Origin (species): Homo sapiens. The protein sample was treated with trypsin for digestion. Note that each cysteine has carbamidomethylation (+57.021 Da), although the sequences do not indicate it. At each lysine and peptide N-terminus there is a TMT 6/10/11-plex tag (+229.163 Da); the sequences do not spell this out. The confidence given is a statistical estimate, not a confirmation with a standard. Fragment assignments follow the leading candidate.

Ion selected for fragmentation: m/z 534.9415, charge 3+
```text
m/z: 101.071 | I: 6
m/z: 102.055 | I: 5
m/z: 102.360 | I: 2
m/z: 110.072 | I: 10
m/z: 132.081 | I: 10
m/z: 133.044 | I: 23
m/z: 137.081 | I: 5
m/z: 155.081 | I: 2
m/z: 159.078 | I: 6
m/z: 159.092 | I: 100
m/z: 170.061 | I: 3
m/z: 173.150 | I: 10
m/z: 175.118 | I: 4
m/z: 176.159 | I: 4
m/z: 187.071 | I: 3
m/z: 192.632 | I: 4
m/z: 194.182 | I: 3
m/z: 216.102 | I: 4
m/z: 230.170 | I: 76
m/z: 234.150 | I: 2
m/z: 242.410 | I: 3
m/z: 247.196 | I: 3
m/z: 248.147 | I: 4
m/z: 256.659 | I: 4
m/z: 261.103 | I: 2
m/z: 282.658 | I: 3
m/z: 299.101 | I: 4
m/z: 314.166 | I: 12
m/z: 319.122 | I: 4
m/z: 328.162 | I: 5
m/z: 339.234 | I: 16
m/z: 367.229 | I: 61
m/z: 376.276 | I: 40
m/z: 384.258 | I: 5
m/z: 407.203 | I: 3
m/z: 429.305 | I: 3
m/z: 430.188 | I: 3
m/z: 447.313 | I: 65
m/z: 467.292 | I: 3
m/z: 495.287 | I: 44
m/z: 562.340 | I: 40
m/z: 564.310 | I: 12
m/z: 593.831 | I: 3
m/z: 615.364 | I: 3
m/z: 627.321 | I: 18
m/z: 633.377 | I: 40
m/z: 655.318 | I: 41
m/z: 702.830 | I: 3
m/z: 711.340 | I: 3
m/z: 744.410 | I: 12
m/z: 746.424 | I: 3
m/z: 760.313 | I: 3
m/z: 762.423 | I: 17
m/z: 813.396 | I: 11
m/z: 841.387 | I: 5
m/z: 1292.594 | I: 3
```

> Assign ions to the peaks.
* 376.276 = y1
* 447.313 = y2
* 562.340 = y3
* 633.377 = y4
* 762.423 = y5
* 367.229 = b1
* 495.287 = b2
* 248.147 = b2(2+)
* 655.318 = b3
* 328.162 = b3(2+)
* 429.305 = y2-H2O
* 615.364 = y4-H2O
* 744.410 = y5-H2O
* 339.234 = a1
* 467.292 = a2
* 627.321 = a3
* 159.078 = int AD-CO
* 187.071 = int AD
* 101.071 = Q immonium
* 102.055 = E immonium
* 110.072 = H immonium
* 133.044 = C(cam) immonium
* 159.092 = W immonium
* 230.170 = intact tag

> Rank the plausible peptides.
1) HQCWEADAK (confidence 99%)

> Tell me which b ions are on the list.
b1, b2 and b3.

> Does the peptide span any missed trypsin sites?
None present.